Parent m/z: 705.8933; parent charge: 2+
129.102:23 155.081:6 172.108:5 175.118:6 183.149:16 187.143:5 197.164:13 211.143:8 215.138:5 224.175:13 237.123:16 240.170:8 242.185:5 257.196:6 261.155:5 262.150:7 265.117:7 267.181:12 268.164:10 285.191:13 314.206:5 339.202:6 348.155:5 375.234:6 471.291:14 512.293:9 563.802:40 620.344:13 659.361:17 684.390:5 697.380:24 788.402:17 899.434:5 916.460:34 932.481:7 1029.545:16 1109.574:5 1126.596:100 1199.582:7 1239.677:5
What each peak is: 175.118 y1 +R; 262.150 y2 +S; 375.234 y3 +L; 512.293 y4 +H; 659.361 y5 +F; 788.402 y6 +E; 916.460 y7 +Q; 1029.545 y8 +I; 1126.596 y9 +P; 563.802 y9 2+; 1239.677 y10 +L; 620.344 y10 2+; 172.108 b1 +[Carbamyl]-K; 285.191 b2 +L; 899.434 y7-NH3; 1109.574 y9-NH3; 267.181 b2-H2O; 268.164 b2-NH3; 257.196 a2; 697.380 p-NH3 2+; 183.149 internal LP-CO; 211.143 internal LP; 339.202 internal PIQ
Proposed sequence: [Carbamyl]-KLPIQEFHLSR [99%]
Mods: carbamylation on the N-terminus
Elemental formula: C64H103N19O17
Theoretical neutral mass: 1409.7779 Da
Cleavages seen: 10 of 10
Protein: Flap endonuclease 1 (FEN1, P39748)
Precursor neutral mass: 1409.772 Da
Order not fixed by the main ion series: none

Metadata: The sample was obtained from Homo sapiens. Recorded for this sample: run type: fraction series; strain: HEK293; material: cells; dose: 1 mg peptide; fraction: 06. The proteins were cleaved with trypsin. The spectra were recorded with HCD fragmentation.